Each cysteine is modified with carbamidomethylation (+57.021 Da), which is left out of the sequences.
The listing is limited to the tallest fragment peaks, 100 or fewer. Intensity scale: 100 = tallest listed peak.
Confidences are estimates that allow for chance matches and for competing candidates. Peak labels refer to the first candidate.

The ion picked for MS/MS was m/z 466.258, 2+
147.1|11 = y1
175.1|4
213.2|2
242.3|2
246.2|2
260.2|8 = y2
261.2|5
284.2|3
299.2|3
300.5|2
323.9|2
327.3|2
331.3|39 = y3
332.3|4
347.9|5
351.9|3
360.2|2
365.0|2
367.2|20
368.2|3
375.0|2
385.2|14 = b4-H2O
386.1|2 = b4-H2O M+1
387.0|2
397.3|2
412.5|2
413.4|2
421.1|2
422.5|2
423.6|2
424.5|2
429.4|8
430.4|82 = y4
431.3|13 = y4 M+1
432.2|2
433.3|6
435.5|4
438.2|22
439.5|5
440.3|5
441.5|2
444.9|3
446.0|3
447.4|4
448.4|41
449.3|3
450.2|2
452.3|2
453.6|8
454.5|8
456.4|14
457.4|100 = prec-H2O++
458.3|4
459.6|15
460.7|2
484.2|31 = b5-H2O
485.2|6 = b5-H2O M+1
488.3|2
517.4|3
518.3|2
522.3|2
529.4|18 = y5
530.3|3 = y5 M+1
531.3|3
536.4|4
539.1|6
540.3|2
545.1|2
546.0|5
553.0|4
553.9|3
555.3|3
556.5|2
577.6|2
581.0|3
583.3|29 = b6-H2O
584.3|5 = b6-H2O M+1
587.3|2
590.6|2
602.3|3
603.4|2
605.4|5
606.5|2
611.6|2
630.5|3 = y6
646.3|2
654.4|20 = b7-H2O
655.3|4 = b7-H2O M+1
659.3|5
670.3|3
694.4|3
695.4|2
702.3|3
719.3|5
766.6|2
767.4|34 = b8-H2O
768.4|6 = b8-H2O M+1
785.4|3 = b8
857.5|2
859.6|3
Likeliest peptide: EGDTVVAIK
Reliability: confident, 99%
Formula: C40H70N10O15 | Calculated mass: 930.5022 Da | Cleavages seen: 6 of 8

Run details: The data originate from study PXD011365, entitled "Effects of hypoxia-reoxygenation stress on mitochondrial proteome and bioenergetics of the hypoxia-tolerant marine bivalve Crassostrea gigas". In terms of species, the sample is from Magallana gigas. Conditions of this sample: material: gill mitochondria; extract: phosphoprotein-enriched mitochondrial proteins. The proteins had been digested by trypsin. Low-resolution MS/MS; allow 0.5 m/z on fragment masses.